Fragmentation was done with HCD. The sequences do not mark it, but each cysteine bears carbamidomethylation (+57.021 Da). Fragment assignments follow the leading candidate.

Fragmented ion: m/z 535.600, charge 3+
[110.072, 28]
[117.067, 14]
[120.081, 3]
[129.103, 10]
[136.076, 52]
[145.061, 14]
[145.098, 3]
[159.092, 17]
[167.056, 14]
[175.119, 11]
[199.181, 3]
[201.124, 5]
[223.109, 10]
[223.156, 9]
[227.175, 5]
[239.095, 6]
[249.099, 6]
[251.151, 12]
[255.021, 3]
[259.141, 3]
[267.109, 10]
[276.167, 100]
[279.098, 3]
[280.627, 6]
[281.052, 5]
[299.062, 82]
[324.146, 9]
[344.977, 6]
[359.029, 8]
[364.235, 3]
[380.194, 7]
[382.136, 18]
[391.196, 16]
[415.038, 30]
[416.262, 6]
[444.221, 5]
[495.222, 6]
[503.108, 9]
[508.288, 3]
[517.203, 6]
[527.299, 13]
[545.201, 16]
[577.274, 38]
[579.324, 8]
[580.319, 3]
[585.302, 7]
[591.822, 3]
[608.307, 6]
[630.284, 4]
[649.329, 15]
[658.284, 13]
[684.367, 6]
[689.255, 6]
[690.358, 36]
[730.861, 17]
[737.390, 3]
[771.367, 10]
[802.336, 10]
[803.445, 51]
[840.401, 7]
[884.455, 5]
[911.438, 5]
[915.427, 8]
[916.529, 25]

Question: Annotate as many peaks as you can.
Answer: 110.072: imm. H, 117.067: a2, 136.076: imm. Y, 145.061: b2, 159.092: imm. W, 175.119: y1, 199.181: internal-IL-CO, 223.156: internal-HI-CO, 227.175: internal-IL, 249.099: internal-EH-H2O, 251.151: internal-HI, 259.141: y2-NH3, 267.109: internal-EH, 276.167: y2, 279.098: internal-YD, 280.627: y4-NH3²⁺, 364.235: internal-HIL, 380.194: internal-EHI, 382.136: internal-DEH, 391.196: y3, 495.222: internal-DEHI, 527.299: y8²⁺, 545.201: internal-YDEH, 577.274: y4, 591.822: y9²⁺, 649.329: y10²⁺, 689.255: b6, 690.358: y5, 730.861: y11²⁺, 802.336: b7, 803.445: y6, 915.427: b8, 916.529: y7

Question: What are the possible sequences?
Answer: GSYDEHILLWDTR, 90%

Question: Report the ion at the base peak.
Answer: The ion y2 accounts for m/z 276.167: the last 2 residues (TR), charge 1+.